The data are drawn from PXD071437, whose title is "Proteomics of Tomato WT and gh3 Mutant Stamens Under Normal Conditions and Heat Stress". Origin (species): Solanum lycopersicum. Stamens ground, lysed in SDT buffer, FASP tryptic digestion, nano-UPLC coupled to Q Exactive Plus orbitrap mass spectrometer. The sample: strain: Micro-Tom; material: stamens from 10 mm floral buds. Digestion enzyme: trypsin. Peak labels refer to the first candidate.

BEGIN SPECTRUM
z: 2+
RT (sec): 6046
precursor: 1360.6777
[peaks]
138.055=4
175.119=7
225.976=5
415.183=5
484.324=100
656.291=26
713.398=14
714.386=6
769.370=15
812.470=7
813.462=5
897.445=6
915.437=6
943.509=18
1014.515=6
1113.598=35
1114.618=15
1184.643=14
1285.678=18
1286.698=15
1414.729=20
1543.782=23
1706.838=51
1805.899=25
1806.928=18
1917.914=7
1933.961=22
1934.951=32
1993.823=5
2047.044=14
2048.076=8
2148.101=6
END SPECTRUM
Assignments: 484.324 y4, 1706.838 y15, 1113.598 y10, 1934.951 y17+i, 656.291 b7-H2O, 1805.899 y16, 1543.782 y14, 1933.961 y17, 1414.729 y13, 1285.678 y12, 943.509 y8, 769.370 b8-H2O, 713.398 y6, 2047.044 y18, 1184.643 y11, 175.119 y1, 812.470 y7, 915.437 b9, 2148.101 y19, 1014.515 b10, 897.445 b9-H2O, 415.183 b4
Putative IDs: {"LEGDSATIQVYEETAGLMVNDPVLR": "very strong"}
Formula: C117H190N30O42S | Calculated monoisotopic mass: 2719.3375 Da | Precursor neutral mass: 2719.341 Da | Residues the ladder does not order: L1-D4, S5-A6, G16-L17, N20-D21, P22-L24